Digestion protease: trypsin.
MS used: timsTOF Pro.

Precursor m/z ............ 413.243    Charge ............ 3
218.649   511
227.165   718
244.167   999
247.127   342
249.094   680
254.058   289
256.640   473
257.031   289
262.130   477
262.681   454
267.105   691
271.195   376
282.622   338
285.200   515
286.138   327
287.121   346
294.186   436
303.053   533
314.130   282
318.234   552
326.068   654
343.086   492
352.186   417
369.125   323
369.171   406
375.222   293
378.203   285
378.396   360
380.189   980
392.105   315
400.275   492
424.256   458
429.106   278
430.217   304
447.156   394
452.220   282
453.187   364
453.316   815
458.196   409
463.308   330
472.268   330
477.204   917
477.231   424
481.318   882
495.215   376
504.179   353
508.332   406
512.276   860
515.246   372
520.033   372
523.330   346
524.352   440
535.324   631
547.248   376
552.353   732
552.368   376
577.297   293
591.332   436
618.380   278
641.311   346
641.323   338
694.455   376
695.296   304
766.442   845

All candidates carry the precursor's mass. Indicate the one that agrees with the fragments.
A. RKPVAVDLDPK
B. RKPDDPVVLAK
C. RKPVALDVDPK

RKPVAVDLDPK, listed as A.

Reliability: 90%
Fragment ions: 244.17 = y2, 285.20 = b2, 375.22 = b7-NH3++, 463.31 = b4-H2O, 472.27 = y4, 481.32 = b4, 535.32 = b5-NH3, 552.37 = b5, 766.44 = b7